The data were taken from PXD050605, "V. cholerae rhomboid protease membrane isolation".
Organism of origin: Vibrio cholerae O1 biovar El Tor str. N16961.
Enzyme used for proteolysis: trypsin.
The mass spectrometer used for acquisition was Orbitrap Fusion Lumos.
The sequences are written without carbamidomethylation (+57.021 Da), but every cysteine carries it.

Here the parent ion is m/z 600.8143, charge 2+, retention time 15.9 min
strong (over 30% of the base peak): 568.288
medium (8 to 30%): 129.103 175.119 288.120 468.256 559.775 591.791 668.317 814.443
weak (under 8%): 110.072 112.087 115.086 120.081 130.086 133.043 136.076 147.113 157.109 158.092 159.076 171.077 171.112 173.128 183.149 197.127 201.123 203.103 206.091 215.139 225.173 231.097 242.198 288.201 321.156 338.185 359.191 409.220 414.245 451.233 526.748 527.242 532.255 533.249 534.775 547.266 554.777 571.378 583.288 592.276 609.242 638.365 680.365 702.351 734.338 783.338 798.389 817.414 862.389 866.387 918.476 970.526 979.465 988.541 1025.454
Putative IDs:
* TEGVPESNVIR (99%)
Modifications: none; Chemical formula: C50H85N15O19; Mass error: -0.5 ppm; Intensity explained: 19%; Bond coverage: 6 of 10; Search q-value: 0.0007; Protein match: Oligopeptide ABC transporter, periplasmic oligopeptide-binding protein (VC_1091, Q9KT14); Position in protein: 58-68; Organism: Vibrio cholerae; Order not fixed by the main ion series: T1-E2, E6-V9
Peak annotations: 112.09 imm R-NH3; 157.11 y1-H2O; 158.09 y1-NH3; 175.12 y1; 203.10 a2; 231.10 b2; 288.12 b3; 288.20 y2; 359.19 y6^2; 814.44 y7; 970.53 y9